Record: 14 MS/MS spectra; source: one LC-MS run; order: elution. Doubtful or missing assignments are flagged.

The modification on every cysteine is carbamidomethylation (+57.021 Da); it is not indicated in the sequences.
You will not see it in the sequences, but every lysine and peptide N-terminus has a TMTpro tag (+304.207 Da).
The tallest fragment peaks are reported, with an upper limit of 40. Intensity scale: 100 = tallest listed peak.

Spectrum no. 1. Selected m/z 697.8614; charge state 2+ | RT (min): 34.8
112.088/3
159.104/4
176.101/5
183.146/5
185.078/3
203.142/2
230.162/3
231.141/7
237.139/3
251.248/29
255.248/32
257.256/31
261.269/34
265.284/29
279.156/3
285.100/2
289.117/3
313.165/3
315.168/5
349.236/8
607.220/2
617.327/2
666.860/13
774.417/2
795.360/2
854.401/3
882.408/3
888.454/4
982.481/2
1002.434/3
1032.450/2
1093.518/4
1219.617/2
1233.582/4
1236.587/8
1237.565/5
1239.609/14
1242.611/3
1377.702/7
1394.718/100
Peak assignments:
y7: 774.417
y8: 888.454
b6: 882.408
parent: 1394.718
R-NH3 immonium: 112.088
Suggested sequence: SDNSSSQPLR (likely, 70%)
Observed mass: 1393.708 Da

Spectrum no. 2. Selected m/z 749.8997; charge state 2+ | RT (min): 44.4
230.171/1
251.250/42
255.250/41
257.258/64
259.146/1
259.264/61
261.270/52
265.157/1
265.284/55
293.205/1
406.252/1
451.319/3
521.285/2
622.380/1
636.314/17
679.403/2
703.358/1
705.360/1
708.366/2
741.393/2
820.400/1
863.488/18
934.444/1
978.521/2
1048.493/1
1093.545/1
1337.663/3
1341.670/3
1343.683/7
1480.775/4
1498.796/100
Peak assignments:
y1: 451.319
y3: 622.380
y4: 679.403
y6: 863.488
y7: 978.521
y8: 1093.545
b2: 521.285
b3: 636.314
b5: 820.400
b7: 934.444
b8: 1048.493
parent-NH3²⁺: 741.393
parent: 1498.796
Suggested sequence: TDDPSGGNK (probable, 90%)
Modifications: only the fixed ones | Precursor mass error: -4.8 ppm | Explained intensity: 31% | Observed mass: 1497.785 Da | Residues the ladder does not order: P4-S5

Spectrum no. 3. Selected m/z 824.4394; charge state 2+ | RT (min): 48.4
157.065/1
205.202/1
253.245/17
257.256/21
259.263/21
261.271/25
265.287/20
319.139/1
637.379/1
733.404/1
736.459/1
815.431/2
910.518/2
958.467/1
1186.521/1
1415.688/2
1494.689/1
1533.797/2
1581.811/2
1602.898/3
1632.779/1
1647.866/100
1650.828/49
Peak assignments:
y3: 637.379
y4: 736.459
y6: 910.518
parent-H2O²⁺: 815.431
parent: 1647.866
Suggested sequence: GSSSDSSVGEK (likely, 75%)
Observed mass: 1646.864 Da

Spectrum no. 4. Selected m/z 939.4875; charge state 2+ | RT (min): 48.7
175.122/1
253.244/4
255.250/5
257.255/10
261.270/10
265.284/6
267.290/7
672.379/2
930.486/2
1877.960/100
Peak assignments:
y1: 175.122
y5: 672.379
parent-H2O²⁺: 930.486
parent: 1877.960
Suggested sequence: TQASQAEADQQQIR (possible, 60%)
Observed mass: 1876.960 Da

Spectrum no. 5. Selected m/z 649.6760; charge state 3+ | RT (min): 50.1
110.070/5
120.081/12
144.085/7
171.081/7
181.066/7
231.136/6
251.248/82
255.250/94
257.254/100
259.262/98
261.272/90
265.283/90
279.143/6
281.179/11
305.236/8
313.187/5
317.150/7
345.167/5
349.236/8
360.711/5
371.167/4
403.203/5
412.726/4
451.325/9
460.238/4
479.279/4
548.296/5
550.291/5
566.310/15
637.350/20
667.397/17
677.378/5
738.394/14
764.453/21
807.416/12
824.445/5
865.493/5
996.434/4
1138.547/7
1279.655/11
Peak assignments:
y1: 451.325
y3: 667.397
y4: 764.453
y5: 865.493
b2: 479.279
b3: 566.310
b4: 637.350
b5: 738.394
b3-H2O: 548.296
b6-H2O: 807.416
Suggested sequence: SSSATSQETPSEK (probable, 90%)
Modifications: only the fixed ones | Precursor mass error: -1.4 ppm | Explained intensity: 15% | Observed mass: 1946.006 Da | Residues the ladder does not order: S1-S2, S6-E8, S11-E12

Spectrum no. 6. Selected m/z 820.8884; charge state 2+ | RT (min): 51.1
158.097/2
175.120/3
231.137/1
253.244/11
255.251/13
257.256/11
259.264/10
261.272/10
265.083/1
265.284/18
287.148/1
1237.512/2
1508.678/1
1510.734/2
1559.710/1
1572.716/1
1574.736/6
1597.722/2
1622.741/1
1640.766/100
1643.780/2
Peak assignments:
y1: 175.120
y10: 1237.512
parent: 1640.766
Suggested sequence: VCEATQCPDTR (possible, 60%)
Observed mass: 1639.762 Da

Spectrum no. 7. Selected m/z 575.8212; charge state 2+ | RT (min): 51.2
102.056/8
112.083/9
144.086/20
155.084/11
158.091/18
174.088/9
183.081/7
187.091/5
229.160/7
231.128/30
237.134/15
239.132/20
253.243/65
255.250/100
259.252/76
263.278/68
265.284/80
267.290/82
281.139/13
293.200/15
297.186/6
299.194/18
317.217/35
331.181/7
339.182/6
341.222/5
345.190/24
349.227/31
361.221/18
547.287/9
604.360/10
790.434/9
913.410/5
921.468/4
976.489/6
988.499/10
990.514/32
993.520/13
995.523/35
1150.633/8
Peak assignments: no ion series assigned
Suggested sequence: unknown
Observed mass: 1149.628 Da

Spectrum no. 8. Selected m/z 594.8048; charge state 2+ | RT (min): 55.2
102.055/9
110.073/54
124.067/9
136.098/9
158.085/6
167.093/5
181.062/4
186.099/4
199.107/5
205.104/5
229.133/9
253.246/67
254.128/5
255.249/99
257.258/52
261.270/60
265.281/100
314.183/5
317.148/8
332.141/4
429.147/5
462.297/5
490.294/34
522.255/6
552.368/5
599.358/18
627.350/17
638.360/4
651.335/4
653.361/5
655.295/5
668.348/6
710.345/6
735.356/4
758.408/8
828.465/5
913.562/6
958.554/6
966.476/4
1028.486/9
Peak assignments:
y3: 332.141
b3: 490.294
b4: 627.350
b4²⁺: 314.183
b5: 758.408
a3: 462.297
a4: 599.358
H immonium: 110.073
Suggested sequence: GAGHMVPTD (unlikely, 30%)
Observed mass: 1187.595 Da

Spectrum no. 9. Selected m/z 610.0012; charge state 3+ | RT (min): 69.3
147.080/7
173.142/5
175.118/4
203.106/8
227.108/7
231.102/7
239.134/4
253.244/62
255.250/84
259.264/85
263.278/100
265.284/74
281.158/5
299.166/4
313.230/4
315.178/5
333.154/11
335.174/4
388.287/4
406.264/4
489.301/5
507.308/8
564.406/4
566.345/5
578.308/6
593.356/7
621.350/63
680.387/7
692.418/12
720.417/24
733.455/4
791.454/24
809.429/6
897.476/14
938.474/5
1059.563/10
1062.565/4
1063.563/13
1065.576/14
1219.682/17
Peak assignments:
y2: 566.345
y3: 680.387
y4: 809.429
y5: 938.474
b1: 406.264
b2: 507.308
b3: 621.350
b4: 720.417
b5: 791.454
b2-H2O: 489.301
a3: 593.356
Suggested sequence: TTNVAVEENKD (confident, 99%)
Modifications: only the fixed ones | Precursor mass error: -2.9 ppm | Explained intensity: 21% | Observed mass: 1826.982 Da | Residues the ladder does not order: K10-D11

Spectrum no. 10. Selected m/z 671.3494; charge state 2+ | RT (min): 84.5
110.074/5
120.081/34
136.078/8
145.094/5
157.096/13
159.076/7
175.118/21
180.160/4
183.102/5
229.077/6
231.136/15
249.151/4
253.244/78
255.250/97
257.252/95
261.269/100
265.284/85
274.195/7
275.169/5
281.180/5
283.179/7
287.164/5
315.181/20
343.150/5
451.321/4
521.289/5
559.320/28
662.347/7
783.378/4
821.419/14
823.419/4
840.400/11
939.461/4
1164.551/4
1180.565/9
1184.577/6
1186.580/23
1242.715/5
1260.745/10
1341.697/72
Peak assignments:
y1: 175.118
y5: 559.320
y7: 821.419
b2: 521.289
b4: 783.378
b5: 840.400
b6: 939.461
parent-H2O²⁺: 662.347
parent: 1341.697
F immonium: 120.081
Suggested sequence: TDFDGVEVR (likely, 75%)
Observed mass: 1340.684 Da

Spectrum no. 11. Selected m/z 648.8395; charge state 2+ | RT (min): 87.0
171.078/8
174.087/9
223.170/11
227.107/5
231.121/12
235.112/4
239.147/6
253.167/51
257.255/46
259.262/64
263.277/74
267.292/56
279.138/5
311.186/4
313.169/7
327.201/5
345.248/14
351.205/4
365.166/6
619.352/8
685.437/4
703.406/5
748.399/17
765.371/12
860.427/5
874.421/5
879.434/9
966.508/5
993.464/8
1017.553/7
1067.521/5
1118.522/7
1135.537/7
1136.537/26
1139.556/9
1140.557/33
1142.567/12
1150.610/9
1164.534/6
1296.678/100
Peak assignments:
y5: 619.352
y6: 748.399
b4: 765.371
b5-H2O: 860.427
parent: 1296.678
Suggested sequence: EDESIRPF (possible, 60%)
Observed mass: 1295.664 Da

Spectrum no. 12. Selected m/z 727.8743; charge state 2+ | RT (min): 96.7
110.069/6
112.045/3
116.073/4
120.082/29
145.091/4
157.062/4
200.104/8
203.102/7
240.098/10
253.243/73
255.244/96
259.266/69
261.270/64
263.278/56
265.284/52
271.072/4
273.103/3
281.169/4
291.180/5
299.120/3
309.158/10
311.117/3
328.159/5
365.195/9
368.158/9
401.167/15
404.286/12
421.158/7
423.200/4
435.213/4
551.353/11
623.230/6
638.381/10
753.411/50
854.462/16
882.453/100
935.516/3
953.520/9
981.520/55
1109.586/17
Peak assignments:
b1: 404.286
b2: 551.353
b3: 638.381
b4: 753.411
b5: 882.453
b6: 981.520
b7: 1109.586
y2-H2O: 200.104
y3-H2O: 328.159
a5: 854.462
F immonium: 120.082
Suggested sequence: VFSDEVQQQA (confident, 99%)
Modifications: only the fixed ones | Precursor mass error: -2.3 ppm | Explained intensity: 36% | Observed mass: 1453.734 Da | Residues the ladder does not order: Q8-A10

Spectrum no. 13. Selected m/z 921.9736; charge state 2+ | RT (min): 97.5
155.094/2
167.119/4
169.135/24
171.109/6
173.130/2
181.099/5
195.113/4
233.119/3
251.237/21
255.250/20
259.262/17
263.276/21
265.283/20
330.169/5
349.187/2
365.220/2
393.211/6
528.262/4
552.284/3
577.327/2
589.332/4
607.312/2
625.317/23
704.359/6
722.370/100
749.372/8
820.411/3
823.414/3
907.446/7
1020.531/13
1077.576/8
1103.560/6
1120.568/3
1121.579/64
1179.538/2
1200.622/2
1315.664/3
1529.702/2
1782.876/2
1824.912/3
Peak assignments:
y3: 330.169
y5: 528.262
y6: 625.317
y7: 722.370
y8: 823.414
b3: 577.327
b5: 749.372
b6: 820.411
b7: 907.446
b8: 1020.531
b9: 1121.579
b11: 1315.664
y6-H2O: 607.312
y7-H2O: 704.359
b9-H2O: 1103.560
b10-H2O: 1200.622
int. PP-CO: 167.119
int. PP: 195.113
int. TPPP: 393.211
int. PPPTPV: 589.332
Suggested sequence: SGQGDASLTPPPTPVD (confident, 99%)
Modifications: only the fixed ones | Precursor mass error: -0.3 ppm | Explained intensity: 62% | Observed mass: 1841.933 Da | Residues the ladder does not order: S1-Q3, G4-D5, P12-T13, P14-D16

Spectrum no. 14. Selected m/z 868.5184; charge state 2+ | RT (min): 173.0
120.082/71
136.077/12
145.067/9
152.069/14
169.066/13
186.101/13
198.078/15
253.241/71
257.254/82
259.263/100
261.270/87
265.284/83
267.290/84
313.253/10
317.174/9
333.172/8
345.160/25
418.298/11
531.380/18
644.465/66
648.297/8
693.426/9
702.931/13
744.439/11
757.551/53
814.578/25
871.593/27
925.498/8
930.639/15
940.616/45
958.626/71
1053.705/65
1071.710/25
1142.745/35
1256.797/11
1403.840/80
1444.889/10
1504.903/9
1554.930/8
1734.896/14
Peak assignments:
y3: 333.172
b1: 418.298
b2: 531.380
b3: 644.465
b4: 757.551
b5: 814.578
b6: 871.593
b7: 958.626
b8: 1071.710
b9: 1142.745
b10: 1256.797
b12: 1504.903
y6-NH3: 648.297
b7-H2O: 940.616
b8-H2O: 1053.705
F immonium: 120.082
Suggested sequence: ILIIGGSIANFTNV (confident, 99%)
Modifications: only the fixed ones | Precursor mass error: +1.0 ppm | Explained intensity: 41% | Observed mass: 1735.022 Da | Residues the ladder does not order: N13-V14

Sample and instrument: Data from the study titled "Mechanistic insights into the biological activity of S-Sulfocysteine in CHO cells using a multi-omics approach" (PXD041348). Taxon: Cricetulus griseus. Sample conditions: run type: fraction series; strain: CHO-K1 GS; material: cells; extract: tryptic peptides, high pH reversed-phase fraction; fraction: fraction 1. The proteins had been digested by trypsin. For these measurements the instrument was timsTOF Pro.